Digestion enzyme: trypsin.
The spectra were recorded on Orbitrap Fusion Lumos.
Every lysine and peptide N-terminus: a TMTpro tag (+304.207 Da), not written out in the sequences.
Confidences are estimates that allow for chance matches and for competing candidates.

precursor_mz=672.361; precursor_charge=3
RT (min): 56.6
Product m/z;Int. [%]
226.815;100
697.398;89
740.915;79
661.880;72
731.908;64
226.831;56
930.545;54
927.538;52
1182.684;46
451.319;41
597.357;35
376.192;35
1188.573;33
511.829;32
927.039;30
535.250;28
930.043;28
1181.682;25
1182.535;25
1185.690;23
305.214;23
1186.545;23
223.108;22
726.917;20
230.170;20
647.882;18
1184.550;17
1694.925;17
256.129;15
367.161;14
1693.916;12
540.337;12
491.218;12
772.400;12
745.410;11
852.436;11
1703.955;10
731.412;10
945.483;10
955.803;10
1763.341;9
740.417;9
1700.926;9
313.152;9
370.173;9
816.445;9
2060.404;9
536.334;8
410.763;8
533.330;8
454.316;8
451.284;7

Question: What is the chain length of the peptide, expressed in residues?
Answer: 15 amino acid residues.

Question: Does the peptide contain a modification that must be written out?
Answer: No, none.

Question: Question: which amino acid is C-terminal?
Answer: Phenylalanine, i.e. F.

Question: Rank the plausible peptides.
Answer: GKIDGNEASPASGGF, probability 0.99

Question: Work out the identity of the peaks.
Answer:
| m/z | ion |
|---|---|
| 223.108 | y2 |
| 256.129 | int(ASP) |
| 305.214 | whole tag |
| 313.152 | int(PASG) |
| 367.161 | y4 |
| 370.173 | int(PASGG) |
| 454.316 | b3^2+ |
| 511.829 | b4^2+ |
| 535.250 | y6 |
| 540.337 | b5^2+ |
| 597.357 | b6^2+ |
| 661.880 | b7^2+ |
| 697.398 | b8^2+ |
| 731.908 | b9-18^2+ |
| 740.915 | b9^2+ |
| 816.445 | b11-17^2+ |

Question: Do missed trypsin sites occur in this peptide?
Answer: The sequence shows 1: after K2.

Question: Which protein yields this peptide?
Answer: Uncharacterized protein (Bd0674, Q6MQ13), residues 130 to 144.

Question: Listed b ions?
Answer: b3, b4, b5, b6, b7, b8 and b9.

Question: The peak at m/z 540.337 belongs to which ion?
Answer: The annotation at m/z 540.337 is b5^2+, which stands for the first 5 residues (GKIDG), charge 2+.